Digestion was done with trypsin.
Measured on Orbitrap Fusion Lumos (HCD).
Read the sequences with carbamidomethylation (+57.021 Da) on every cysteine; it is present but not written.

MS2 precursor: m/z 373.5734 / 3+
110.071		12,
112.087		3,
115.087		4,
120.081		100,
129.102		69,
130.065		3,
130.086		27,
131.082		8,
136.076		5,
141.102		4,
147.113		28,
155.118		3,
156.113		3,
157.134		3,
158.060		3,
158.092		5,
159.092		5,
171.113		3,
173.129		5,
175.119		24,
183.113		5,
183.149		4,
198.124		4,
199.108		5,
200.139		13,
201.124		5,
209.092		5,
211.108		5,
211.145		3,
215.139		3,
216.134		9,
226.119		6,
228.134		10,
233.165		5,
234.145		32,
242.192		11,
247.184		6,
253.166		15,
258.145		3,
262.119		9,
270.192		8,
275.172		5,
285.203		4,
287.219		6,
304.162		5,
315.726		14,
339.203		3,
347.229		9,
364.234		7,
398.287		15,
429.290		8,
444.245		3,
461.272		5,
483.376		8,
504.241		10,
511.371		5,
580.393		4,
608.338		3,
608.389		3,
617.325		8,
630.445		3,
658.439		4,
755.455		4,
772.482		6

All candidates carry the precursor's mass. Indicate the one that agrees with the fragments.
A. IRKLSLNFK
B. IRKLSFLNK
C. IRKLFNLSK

Result: C, IRKLFNLSK.

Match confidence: 0.99
Fragment ions: 120.081 (imm(F)) | 129.102 (y1-H2O) | 234.145 (y2) | 147.113 (y1) | 130.086 (y1-NH3) | 398.287 (b3) | 253.166 (b2-NH3) | 200.139 (int NL-CO) | 228.134 (int NL) | 262.119 (int FN) | 216.134 (y2-H2O) | 347.229 (y3) | 270.192 (b2) | 483.376 (a4) | 772.482 (b6) | 247.184 (b4-H2O²⁺) | 461.272 (y4) | 201.124 (int LS) | 183.113 (int LS-H2O) | 511.371 (b4) | 173.129 (int LS-CO) | 658.439 (b5) | 755.455 (b6-NH3) | 285.203 (int RK) | 630.445 (a5) | 444.245 (y4-NH3) | 608.338 (y5) | 112.087 (imm(R-NH3))